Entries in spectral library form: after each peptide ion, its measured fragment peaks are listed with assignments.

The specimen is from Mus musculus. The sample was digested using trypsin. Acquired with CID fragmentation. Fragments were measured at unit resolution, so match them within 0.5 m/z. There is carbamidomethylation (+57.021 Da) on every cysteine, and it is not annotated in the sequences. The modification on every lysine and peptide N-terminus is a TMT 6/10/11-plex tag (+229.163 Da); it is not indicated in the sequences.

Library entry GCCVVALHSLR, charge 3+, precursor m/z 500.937
175.10[8] y1
232.65[17]
255.16[8]
256.82[27]
258.42[8]
272.11[8]
304.20[8] y5-H2O++ or b3++
308.16[41]
313.39[20] y5++
339.60[25]
340.29[28]
342.09[12]
348.78[33] y6++
353.79[55]
373.29[8]
375.25[44] y3
376.20[8] y3 isotope
398.53[26] y7++
403.40[99] b5++
438.81[58] b6++
440.00[22]
458.05[25]
464.16[8]
465.94[61]
473.24[16]
478.81[8]
479.82[35]
483.21[9]
492.16[20]
492.87[13]
494.57[8]
495.18[98]
512.22[81] y4
513.10[28] y4 isotope
516.14[18]
517.04[7]
544.23[46]
563.82[36] b8++
607.08[45] b3 or b9++
608.06[26]
625.24[56] y5
626.11[26] y5 isotope
631.03[12]
654.97[9] b10-H2O++
672.17[8]
672.95[8]
673.88[14]
678.15[7]
696.18[100] y6
697.14[42] y6 isotope
706.12[62] b4
707.17[22] b4 isotope
730.12[38]
795.14[40] y7
796.26[20] y7 isotope
805.11[18] b5
806.15[9] b5 isotope
806.95[7]
843.21[7]
847.01[8]
876.17[23] b6
877.16[14] b6 isotope
989.21[14] b7
990.33[11]
Posterior probability: 0.99